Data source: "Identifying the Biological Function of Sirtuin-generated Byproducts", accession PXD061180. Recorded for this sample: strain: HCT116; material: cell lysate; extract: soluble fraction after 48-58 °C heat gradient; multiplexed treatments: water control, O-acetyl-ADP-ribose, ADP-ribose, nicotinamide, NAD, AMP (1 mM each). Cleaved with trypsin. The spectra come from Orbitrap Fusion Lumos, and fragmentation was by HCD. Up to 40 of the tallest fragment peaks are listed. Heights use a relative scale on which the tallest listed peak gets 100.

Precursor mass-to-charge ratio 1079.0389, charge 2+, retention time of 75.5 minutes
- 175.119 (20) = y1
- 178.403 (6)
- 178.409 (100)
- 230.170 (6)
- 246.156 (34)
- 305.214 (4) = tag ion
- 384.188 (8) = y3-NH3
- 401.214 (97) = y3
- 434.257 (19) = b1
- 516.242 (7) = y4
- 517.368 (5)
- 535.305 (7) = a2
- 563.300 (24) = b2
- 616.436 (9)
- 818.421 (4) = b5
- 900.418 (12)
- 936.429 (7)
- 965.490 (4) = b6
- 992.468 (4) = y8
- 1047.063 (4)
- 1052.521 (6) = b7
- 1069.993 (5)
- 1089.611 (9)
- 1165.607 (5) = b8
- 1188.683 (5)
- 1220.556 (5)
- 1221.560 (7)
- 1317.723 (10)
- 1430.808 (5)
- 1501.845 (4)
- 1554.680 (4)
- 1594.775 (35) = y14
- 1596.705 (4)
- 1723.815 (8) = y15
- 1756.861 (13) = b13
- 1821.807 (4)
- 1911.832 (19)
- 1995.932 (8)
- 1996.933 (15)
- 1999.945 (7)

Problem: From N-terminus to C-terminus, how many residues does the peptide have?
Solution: Number of residues: 16.

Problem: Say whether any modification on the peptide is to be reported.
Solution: Yes. Reportable: a TMTpro tag on the N-terminus.

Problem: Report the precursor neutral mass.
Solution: Using (m/z − 1.00728) × 2, the mass is 2156.063 Da.

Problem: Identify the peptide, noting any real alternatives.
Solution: (+304.21)-EEPGTFSISFIEDPER (99%)

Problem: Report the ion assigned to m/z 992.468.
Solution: The identity of the m/z 992.468 peak is y8: the last 8 residues (SFIEDPER), charge 1+.

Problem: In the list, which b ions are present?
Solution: b1, b2, b5, b6, b7, b8 and b13.

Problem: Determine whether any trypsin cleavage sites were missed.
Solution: It has none.